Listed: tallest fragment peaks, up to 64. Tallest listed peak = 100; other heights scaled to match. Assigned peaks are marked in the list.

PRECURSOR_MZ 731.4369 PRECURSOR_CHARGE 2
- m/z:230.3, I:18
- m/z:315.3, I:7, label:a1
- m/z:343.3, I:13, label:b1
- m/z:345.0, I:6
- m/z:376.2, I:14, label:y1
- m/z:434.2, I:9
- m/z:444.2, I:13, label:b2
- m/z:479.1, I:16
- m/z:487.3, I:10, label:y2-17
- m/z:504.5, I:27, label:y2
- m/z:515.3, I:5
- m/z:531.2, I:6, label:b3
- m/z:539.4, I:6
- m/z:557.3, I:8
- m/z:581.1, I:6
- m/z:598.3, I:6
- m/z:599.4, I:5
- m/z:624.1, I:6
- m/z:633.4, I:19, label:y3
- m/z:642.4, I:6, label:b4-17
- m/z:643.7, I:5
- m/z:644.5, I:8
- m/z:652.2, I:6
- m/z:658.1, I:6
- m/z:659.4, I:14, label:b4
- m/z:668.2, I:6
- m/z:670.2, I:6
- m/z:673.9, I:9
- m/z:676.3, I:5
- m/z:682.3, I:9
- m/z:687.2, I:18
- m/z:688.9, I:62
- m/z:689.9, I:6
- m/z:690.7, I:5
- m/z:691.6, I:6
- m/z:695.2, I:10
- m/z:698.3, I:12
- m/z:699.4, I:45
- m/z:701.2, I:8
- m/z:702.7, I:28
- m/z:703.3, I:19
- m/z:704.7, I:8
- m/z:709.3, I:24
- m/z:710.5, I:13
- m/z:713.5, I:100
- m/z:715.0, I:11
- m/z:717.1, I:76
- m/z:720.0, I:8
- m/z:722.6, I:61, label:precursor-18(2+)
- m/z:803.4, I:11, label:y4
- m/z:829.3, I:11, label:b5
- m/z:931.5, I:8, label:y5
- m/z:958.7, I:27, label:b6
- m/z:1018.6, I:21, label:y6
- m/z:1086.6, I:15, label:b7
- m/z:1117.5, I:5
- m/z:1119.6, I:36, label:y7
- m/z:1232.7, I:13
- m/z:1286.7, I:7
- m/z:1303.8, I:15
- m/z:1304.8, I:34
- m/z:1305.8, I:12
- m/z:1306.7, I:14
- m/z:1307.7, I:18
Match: (tmt)-LTSQK(ac)EQK(tmt)
Estimated probability: 99%
Modifications: a TMT 6/10/11-plex tag on the N-terminus, acetylation on K5 and a TMT 6/10/11-plex tag on K8
Chemical formula: C58[13C]8H114N14[15N]2O20
Precursor mass error: -0.8 ppm
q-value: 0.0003
Measured neutral mass: 1460.859 Da
Order taken from the database: none

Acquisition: The analysed material came from Homo sapiens. Cell lysates digested, acetyl-lysine peptides enriched with an antibody, TMT-10plex labelled with a pooled bridge channel, analysed by LC-MS/MS on an Orbitrap Fusion. The sample: material: cells; health: high grade serous ovarian cancer; extract: acetyl-lysine peptide enrichment (acetylome); multiplexed conditions: cell line pairs (platinum-sensitive and resistant), carboplatin 8 h, 24 h or vehicle, plus bridge channel. Protease for the digest: trypsin. The spectra come from Orbitrap Fusion, and fragmentation was by CID. The fragment scans are low resolution (about ±0.5 m/z).